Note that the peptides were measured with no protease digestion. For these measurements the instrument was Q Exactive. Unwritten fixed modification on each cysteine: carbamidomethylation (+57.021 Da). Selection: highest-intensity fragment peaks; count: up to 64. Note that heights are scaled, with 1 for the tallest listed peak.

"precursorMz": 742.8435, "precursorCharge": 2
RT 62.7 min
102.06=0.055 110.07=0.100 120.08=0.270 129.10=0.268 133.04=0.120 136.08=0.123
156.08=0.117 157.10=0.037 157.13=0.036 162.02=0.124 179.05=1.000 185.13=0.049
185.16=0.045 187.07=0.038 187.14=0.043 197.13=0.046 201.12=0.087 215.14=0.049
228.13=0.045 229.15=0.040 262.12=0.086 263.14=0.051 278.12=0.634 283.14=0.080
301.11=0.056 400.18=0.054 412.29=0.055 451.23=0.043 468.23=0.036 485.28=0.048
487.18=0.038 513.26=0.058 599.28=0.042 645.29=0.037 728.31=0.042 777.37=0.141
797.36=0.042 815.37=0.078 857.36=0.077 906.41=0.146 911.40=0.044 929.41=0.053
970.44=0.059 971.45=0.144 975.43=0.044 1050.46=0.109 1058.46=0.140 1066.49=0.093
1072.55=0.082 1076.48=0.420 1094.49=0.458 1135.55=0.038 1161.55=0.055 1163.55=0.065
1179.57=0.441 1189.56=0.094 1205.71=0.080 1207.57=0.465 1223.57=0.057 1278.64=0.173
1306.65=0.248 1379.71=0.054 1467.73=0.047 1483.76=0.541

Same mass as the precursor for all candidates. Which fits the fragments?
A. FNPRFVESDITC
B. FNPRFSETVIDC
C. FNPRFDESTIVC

C

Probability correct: 99%
Ions assigned:
  102.06 immonium E
  120.08 immonium F
  133.04 immonium C(cam)
  179.05 y1
  187.14 int(TI-CO)
  197.13 int(TI-H2O)
  215.14 int(TI)
  262.12 b2
  278.12 y2
  645.29 int(PRFDE)
  777.37 b6
  906.41 b7
  975.43 b8-H2O
  1066.49 a9
  1076.48 b9-H2O
  1094.49 b9
  1179.57 a10
  1189.56 b10-H2O
  1207.57 b10
  1223.57 y10
  1278.64 a11
  1306.65 b11